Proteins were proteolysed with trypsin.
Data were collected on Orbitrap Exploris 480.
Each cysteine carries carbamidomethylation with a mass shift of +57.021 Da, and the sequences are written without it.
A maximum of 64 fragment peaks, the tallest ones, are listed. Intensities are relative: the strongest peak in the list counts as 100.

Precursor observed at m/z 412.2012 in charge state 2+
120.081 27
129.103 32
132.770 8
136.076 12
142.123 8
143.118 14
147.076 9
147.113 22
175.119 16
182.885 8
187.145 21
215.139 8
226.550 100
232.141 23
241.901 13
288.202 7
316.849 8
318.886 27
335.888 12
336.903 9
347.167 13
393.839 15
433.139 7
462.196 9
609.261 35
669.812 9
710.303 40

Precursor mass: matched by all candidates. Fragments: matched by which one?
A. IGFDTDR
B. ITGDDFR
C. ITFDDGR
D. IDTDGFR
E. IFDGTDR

The answer is C. How many b and y ions does each candidate match? 2 for A, 4 for B, 7 for C, 2 for D and 2 for E.

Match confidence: 99%
Labelled peaks: 175.119: y1, 232.141: y2, 347.167: y3, 462.196: y4, 609.261: y5, 710.303: y6, 215.139: b2, 187.145: a2, 120.081: immonium F